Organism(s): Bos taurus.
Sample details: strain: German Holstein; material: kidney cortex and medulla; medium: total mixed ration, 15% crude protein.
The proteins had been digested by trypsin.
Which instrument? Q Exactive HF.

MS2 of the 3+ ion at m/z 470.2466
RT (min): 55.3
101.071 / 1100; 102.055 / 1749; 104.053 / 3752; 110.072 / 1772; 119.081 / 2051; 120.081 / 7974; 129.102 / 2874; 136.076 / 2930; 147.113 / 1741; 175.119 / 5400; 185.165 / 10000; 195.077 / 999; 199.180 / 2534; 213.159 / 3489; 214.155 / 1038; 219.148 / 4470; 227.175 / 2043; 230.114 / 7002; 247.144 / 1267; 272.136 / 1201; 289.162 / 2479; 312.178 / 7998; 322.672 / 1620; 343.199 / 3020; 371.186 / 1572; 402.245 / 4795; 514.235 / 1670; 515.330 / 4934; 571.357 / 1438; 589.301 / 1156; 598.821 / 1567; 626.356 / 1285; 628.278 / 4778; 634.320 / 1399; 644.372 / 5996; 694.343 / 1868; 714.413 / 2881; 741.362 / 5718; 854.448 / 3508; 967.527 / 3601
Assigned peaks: y1 +R = 175.12 | y2 +N = 289.16 | y3 +L = 402.25 | y4 +L = 515.33 | y5 +E = 644.37 | b5 = 634.32 | y2-NH3 = 272.14 | y5-H2O = 626.36 | immonium E = 102.06 | immonium M = 104.05 | immonium Y = 136.08
Match: LKDNYMELLNR
Estimated confidence: 0.99
Also possible: nothing close
Chemical formula: C61H101N17O19S
Calculated monoisotopic mass: 1407.7180 Da
Mass error: -0.0 ppm
Explained intensity: 28%
Order not shown by the fragments: L1-Y5
Probably mixed in: VLTQLLLNSDHR (3+), giving b2 = 213.16 | y2 = 312.18 | y4 = 514.24 | y5 = 628.28 | y6 = 741.36 | y7 = 854.45 | y8 = 967.53